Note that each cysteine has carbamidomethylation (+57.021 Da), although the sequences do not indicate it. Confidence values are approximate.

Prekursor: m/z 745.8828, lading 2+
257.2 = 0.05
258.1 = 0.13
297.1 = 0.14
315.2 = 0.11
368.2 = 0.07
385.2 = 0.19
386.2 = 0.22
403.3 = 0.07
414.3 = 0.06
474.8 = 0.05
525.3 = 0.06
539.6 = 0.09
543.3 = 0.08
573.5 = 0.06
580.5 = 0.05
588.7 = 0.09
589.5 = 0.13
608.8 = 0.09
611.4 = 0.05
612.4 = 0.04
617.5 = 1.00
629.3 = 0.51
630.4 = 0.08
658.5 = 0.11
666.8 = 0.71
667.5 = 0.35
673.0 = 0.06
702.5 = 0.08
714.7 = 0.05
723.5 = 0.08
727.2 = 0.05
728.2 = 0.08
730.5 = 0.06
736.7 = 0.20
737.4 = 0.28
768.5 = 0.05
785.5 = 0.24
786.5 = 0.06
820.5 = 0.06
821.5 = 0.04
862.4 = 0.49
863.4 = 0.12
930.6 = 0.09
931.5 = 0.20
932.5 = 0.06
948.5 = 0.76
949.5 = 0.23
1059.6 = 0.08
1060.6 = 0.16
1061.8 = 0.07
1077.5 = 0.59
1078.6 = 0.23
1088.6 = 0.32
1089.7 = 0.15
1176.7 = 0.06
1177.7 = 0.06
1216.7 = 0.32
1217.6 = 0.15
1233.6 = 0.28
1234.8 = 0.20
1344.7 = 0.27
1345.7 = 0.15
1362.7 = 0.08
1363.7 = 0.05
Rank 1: SAVGVEYRPEQQK 99%
Modifications: none
Molecular formula: C64H103N19O22
Monoisotopic mass: 1489.7525 Da
Mass error: -1.0 ppm
Organism: Trypanosoma brucei
Fragment annotation:
403.3,y3
629.3,y5
785.5,y6
948.5,y7
474.8,y7++
1077.5,y8
539.6,y8++
1176.7,y9
1233.6,y10
617.5,y10++
666.8,y11++
702.5,y12++
258.1,b3
315.2,b4
414.3,b5
543.3,b6
862.4,b8
1088.6,b10
1216.7,b11
1344.7,b12
673.0,b12++
257.2,y2-H2O
385.2,y3-H2O
611.4,y5-H2O
768.5,y6-NH3
1059.6,y8-H2O
297.1,b4-H2O
525.3,b6-H2O
386.2,a5 or y3-NH3
931.5,a9 or y7-NH3
1060.6,a10 or y8-NH3
736.7,precursor-H2O++
630.4,y5 isotope
786.5,y6 isotope
863.4,b8 isotope
949.5,y7 isotope
1078.6,y8 isotope
1089.7,b10 isotope
1217.6,b11 isotope
1234.8,y10 isotope
1345.7,b12 isotope

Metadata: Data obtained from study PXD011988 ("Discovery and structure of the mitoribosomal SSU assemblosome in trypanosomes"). The sample analysed here came from Trypanosoma brucei brucei TREU927. Conditions of this sample: strain: TREU927; material: affinity-purified mitoribosomal small subunit assembly intermediate. The digestion used trypsin. The instrument was LTQ Orbitrap Elite. Fragment masses are of low resolution, good to about 0.5 m/z.